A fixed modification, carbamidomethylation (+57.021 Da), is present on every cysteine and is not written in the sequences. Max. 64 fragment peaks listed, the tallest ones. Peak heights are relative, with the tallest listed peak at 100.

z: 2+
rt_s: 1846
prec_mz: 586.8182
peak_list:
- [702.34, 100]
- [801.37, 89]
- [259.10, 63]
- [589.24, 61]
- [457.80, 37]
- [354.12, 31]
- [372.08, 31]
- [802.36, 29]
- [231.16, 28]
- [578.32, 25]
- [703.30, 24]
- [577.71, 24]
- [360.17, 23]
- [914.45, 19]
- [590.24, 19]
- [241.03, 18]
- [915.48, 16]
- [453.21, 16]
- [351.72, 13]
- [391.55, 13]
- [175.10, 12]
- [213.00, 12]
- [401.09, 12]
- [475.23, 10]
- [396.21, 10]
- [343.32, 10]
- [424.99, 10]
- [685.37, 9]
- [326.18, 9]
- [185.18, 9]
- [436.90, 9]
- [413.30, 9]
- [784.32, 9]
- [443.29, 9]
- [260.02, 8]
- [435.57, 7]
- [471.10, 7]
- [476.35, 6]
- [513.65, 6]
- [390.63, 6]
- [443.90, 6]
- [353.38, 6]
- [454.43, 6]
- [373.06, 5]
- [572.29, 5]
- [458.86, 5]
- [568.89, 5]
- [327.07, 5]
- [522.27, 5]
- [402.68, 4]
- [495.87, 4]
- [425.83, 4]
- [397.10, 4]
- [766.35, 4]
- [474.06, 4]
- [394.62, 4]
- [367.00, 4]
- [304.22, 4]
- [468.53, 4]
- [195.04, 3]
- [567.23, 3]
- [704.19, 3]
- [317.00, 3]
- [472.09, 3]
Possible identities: {"EEIVLNDGKR": "99%"}
PTMs: none
Formula: C49H85N15O18
Monoisotopic mass: 1171.6197 Da
Error: +1.8 ppm
Intensity explained: 72%
Bond coverage: 8 of 9
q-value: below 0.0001
Precursor neutral mass: 1171.622 Da
Order not fixed by the main ion series: G8-K9
Fragment assignments:
mz,ion
175.10,y1
231.16,a2
241.03,b2-H2O
259.10,b2
351.72,y6 2+
354.12,b3-H2O
360.17,y3
372.08,b3
373.06,b3 isotope
401.09,y7 2+
443.29,a4
453.21,b4-H2O
457.80,y8 2+
471.10,b4
472.09,b4 isotope
475.23,y4
522.27,y9 2+
572.29,y5-NH3
577.71,precursor-H2O 2+
589.24,y5
590.24,y5 isotope
702.34,y6
703.30,y6 isotope
801.37,y7
802.36,y7 isotope
914.45,y8

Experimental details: Material from Filifactor alocis was analysed. Recorded for this sample: material: cells; medium: fastidious anaerobe agar; time: 3 days; extract: tryptic digest (PreOmics iST). Cleavage enzyme: trypsin. How were the spectra acquired? On Orbitrap Fusion, using HCD. Fragments were measured at unit resolution, so match them within 0.5 m/z.